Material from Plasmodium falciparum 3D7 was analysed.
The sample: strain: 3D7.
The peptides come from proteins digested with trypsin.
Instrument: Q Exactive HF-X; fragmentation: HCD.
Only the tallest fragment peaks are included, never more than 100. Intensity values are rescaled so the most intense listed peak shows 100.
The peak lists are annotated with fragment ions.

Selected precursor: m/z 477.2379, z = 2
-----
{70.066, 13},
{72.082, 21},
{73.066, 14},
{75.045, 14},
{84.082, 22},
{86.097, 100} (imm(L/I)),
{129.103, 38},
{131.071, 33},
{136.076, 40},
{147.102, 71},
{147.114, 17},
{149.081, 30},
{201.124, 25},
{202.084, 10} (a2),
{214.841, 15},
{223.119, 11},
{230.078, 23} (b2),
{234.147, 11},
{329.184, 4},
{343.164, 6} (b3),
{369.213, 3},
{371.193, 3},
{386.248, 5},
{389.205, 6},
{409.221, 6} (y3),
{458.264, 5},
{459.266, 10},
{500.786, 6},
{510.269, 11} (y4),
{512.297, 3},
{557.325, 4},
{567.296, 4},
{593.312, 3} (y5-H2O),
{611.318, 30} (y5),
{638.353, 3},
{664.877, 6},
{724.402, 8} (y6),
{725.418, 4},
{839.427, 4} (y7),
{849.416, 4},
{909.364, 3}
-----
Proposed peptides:
1. NDITTSFR | firm, 99%
Molecular formula: C40H64N12O15 | Theoretical neutral mass: 952.4614 Da | Error: -0.2 ppm | Source protein: Multidrug resistance protein 2 (PF3D7_1447900, Q8IKZ6) | Precursor neutral mass: 952.461 Da